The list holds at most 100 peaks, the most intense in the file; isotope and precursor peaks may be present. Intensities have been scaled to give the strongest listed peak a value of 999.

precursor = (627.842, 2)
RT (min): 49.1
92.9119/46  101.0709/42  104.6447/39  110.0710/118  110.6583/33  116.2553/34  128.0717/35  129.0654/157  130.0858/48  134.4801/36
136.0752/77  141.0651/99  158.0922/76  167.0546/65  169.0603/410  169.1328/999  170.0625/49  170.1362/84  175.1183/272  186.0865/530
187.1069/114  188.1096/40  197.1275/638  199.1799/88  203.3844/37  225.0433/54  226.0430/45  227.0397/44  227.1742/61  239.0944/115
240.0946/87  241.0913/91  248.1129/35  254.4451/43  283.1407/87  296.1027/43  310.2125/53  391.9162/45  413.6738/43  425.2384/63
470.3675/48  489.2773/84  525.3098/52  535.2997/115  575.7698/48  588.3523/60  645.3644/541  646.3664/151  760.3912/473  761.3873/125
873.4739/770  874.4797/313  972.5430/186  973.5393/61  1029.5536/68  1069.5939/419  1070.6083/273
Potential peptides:
  GQPVLDGVNSLR: 0.99
Modifications: none; Elemental formula: C53H91N17O18; Backbone bonds with an ion: 7 of 11; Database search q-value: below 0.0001; Order not fixed by the main ion series: G1-Q2, G7-V8, N9-L11
Fragment matches: 101.07: imm. Q, 158.09: a2, 169.06: b2-NH3, 169.13: PV-CO internal, 170.06: b2-NH3 iso1, 170.14: PV-CO internal iso1, 175.12: y1, 186.09: b2, 197.13: PV internal, 283.14: b3, 310.21: PVL internal, 425.24: PVLD internal, 489.28: y4, 535.30: y10++, 645.36: y6, 646.37: y6 iso1, 760.39: y7, 873.47: y8, 874.48: y8 iso1, 972.54: y9, 973.54: y9 iso1, 1069.59: y10

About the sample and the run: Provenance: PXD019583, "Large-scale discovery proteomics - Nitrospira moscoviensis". Sample from Nitrospira moscoviensis. Conditions of this sample: run type: fraction series; strain: M-1; genome: NZ_CP011801.1; material: cells; medium: NOB mineral salts medium with nitrite; setting: membrane bioreactor, steady state; extract: soluble protein fraction, high pH reversed-phase fractionated; fraction: high pH fraction 8. The digesting enzyme was trypsin. The spectra were recorded on Q Exactive.